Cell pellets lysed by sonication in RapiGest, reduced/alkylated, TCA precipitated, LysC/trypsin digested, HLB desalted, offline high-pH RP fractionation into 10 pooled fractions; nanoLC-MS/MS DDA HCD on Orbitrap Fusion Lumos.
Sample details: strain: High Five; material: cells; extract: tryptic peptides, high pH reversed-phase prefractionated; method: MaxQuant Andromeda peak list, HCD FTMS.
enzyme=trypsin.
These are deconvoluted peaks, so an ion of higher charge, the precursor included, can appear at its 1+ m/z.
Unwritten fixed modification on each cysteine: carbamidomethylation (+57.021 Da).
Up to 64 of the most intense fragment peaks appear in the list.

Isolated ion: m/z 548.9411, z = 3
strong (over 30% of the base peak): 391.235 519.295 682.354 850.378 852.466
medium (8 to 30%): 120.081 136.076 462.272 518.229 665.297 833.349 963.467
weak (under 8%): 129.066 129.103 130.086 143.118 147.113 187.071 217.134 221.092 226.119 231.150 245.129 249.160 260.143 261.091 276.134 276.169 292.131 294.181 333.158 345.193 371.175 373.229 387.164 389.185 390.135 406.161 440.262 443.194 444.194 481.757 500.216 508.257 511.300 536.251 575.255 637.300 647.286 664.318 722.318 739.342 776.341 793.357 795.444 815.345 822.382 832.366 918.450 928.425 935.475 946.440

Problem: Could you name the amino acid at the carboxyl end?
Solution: That is lysine (K).

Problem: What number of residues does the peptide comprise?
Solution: The peptide has 14 residues.

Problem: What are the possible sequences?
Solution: KMEEFQGLYGAPFK
Confidence: 99%

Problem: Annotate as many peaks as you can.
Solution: 147.113 (y1 +K), 294.181 (y2 +F), 391.235 (y3 +P), 462.272 (y4 +A), 519.295 (y5 +G), 682.354 (y6 +Y), 795.444 (y7 +L), 852.466 (y8 +G), 260.143 (b2 +KM), 389.185 (b3 +E), 518.229 (b4 +E), 665.297 (b5 +F), 793.357 (b6 +Q), 850.378 (b7 +G), 963.467 (b8 +L), 129.103 (y1-H2O), 130.086 (y1-NH3), 276.169 (y2-H2O), 371.175 (b3-H2O), 500.216 (b4-H2O), 647.286 (b5-H2O), 832.366 (b7-H2O), 833.349 (b7-NH3), 946.440 (b8-NH3), 637.300 (a5), 822.382 (a7), 129.066 (internal-GA), 217.134 (internal-PF-CO), 221.092 (internal-YG), 226.119 (internal-GAP), 245.129 (internal-PF), 261.091 (internal-ME), 276.134 (internal-FQ), 292.131 (internal-YGA), 333.158 (internal-FQG), 390.135 (internal-MEE), 406.161 (internal-EEF), 120.081 (imm. F), 136.076 (imm. Y)

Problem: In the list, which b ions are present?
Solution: b2, b3, b4, b5, b6, b7 and b8.

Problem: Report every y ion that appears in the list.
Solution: y1, y2, y3, y4, y5, y6, y7 and y8.

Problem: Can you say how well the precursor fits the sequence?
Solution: theoretical_mz=548.9412; error=-0.2 ppm.